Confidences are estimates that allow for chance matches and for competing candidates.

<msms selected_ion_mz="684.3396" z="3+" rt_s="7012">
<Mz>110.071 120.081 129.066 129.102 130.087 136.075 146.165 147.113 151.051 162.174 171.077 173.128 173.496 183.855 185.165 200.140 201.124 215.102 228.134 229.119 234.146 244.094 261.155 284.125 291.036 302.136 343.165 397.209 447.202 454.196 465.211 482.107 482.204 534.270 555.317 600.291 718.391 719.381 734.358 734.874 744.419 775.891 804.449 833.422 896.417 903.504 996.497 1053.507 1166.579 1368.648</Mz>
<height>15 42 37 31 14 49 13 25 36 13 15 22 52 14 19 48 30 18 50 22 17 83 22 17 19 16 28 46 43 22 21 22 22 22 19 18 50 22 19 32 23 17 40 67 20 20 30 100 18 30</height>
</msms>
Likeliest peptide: GADLNLVDSLGYN(+0.98)ALHYSK (confidence 0.98)
Calculated monoisotopic mass: 2050.0007 Da
Species: Homo sapiens
Peaks accounted for: {"110.071": "immonium H", "129.066": "b(2)", "129.102": "y(1)-H2O", "130.087": "y(1)-NH3", "136.075": "immonium Y", "147.113": "y(1)", "173.128": "int. SL-CO", "200.140": "int. LN-CO", "201.124": "int. SL", "215.102": "int. VD", "228.134": "int. LN", "229.119": "int. DL", "234.146": "y(2)", "244.094": "b(3)", "284.125": "int. VDS-H2O", "302.136": "int. VDS", "343.165": "int. DLN", "397.209": "y(3)", "454.196": "b(5)-NH3", "534.270": "y(4)", "718.391": "y(6)", "734.358": "y(13)(2+)", "833.422": "y(7)", "1053.507": "y(9)", "1166.579": "y(10)", "1368.648": "y(12)"}

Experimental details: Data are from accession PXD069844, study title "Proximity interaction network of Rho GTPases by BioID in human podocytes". The specimen is from Homo sapiens. Doxycycline-induced BirA-Rho GTPase, 50 uM biotin 16 h, RIPA lysis, streptavidin pulldown, gel stacking band, trypsin digestion, nanoLC 3 h gradient, Orbitrap Fusion HCD, Mascot search. Sample details: material: immortalized podocytes, streptavidin pulldown; treatment: BioID bait Rac1; genotype: nucleotide-free mutant. Proteins were digested with trypsin. The instrument used was Orbitrap Fusion.